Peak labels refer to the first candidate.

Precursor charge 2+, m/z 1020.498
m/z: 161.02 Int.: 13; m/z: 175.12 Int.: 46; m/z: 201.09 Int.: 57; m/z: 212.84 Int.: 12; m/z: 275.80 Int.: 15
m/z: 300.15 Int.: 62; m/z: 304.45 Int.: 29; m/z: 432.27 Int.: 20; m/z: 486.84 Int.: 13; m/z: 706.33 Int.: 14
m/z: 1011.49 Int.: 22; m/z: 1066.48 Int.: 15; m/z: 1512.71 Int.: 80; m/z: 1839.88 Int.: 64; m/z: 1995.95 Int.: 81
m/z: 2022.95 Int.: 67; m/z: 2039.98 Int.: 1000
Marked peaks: 175.12 [y1], 432.27 [y3], 1512.71 [y12], 1839.88 [y15], 201.09 [b2], 300.15 [b3], 1066.48 [y8-NH3], 1011.49 [prec-H2O^2+], 2039.98 [prec]
Candidates:
* AEVVETTQVYTEEETRR (probable)
Modifications: none
Cleavages seen: 5 of 16
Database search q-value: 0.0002
Source protein: Plectin (PLEC, Q15149)

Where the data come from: Sample origin: Homo sapiens. Cleavage enzyme: trypsin. MS/MS acquired on Q Exactive HF. Charge deconvolution was applied to those fragments whose charge was readable.